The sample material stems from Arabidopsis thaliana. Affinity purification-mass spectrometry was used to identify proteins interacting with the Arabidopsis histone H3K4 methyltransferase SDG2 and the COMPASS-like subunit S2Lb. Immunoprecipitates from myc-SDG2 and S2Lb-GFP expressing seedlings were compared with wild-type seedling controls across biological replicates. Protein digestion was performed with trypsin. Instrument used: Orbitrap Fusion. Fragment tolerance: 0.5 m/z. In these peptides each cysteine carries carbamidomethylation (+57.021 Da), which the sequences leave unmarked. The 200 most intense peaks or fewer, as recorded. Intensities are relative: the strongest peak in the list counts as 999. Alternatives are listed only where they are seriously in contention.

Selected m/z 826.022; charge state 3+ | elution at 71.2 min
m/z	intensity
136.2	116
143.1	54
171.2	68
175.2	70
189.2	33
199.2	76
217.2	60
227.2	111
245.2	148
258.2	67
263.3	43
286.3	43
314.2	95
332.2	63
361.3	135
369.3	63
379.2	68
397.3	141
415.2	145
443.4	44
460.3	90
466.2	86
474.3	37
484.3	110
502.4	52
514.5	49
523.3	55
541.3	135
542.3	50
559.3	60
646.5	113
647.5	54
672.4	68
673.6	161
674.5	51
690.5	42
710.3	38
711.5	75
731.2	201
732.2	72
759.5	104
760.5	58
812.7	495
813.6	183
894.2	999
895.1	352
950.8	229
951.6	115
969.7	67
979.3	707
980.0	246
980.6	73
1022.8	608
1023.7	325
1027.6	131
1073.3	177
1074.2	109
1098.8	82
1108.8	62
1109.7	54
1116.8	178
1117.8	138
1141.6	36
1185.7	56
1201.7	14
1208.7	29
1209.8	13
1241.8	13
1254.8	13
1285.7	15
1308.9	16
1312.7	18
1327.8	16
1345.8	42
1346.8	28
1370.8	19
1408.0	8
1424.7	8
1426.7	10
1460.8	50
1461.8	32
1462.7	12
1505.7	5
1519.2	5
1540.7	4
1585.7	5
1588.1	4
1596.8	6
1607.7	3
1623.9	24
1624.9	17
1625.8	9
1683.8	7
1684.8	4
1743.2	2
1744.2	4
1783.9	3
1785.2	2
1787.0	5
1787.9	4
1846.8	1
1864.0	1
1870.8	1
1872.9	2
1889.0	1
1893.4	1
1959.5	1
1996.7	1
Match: EDSTSGLYYDCSAHMLWVGER [confident, 99%]
Elemental formula: C106H154N28O37S2
Intensity explained: 63%
Bond coverage: 17 of 20
Measured neutral mass: 2475.044 Da
Order taken from the database: E1-D2, H14-M15, G19-E20
Peak identities: 136.2 immonium Y, 175.2 y1, 227.2 b2-H2O, 245.2 b2, 286.3 y2-H2O, 314.2 b3-H2O, 332.2 b3, 361.3 y3, 415.2 b4-H2O, 460.3 y4, 502.4 b5-H2O, 514.5 y8 2+, 559.3 b6-H2O, 646.5 y5, 647.5 y5 isotope, 672.4 b7-H2O, 673.6 y11 2+, 690.5 b7, 731.2 y12 2+, 759.5 y6, 760.5 y6 isotope, 812.7 y13 2+, 894.2 y14 2+, 950.8 y15 2+, 979.3 y16 2+, 1022.8 y17 2+, 1027.6 y8, 1073.3 y18 2+, 1098.8 y9, 1116.8 y19 2+, 1185.7 y10, 1345.8 y11, 1346.8 y11 isotope, 1460.8 y12, 1461.8 y12 isotope, 1623.9 y13, 1624.9 y13 isotope